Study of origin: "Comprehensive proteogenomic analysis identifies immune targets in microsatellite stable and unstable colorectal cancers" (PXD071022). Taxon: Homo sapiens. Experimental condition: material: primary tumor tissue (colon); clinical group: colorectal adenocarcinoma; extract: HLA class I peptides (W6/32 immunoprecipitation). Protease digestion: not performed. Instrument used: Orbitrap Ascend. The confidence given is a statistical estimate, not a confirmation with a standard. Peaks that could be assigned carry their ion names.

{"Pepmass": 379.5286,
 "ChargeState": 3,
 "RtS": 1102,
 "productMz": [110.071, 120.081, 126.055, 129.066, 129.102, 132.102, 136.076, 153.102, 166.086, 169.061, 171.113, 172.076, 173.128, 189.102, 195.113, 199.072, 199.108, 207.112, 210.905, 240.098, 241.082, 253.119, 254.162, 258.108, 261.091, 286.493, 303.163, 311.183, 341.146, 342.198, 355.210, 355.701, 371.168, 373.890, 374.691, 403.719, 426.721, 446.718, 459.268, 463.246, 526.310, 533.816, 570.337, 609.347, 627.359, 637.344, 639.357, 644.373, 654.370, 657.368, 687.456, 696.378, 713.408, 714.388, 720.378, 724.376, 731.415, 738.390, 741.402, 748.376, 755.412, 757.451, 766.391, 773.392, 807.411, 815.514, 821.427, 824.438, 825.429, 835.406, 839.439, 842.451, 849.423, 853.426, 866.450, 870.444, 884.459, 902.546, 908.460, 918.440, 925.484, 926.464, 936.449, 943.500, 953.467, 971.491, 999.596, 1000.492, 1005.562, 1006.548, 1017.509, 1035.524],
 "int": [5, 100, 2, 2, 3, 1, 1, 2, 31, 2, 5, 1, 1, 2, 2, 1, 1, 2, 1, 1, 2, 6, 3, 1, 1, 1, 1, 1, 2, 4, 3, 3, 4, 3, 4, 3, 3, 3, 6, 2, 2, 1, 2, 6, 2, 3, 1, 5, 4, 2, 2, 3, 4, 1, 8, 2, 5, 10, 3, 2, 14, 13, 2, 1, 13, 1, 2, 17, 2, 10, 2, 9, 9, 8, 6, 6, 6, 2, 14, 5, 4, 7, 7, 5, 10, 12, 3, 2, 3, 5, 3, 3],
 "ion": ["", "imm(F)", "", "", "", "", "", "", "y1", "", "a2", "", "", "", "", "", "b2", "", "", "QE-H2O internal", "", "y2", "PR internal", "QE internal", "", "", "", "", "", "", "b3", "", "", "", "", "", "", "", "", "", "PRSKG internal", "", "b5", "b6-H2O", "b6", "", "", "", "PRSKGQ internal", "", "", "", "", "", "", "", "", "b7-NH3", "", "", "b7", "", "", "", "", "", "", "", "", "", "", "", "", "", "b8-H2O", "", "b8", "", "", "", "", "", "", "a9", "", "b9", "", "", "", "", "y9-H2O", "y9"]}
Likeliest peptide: TPRSKGQESF
Assignment confidence: 0.99
PTMs: none | Molecular formula: C48H77N15O17 | Calculated monoisotopic mass: 1135.5622 Da | Error: +1.6 ppm | Matched intensity: 45% | From protein: Nucleophosmin (NPM1, P06748) | Residues: 219-228 | Organism: Homo sapiens | Stretches of unproven order: S4-K5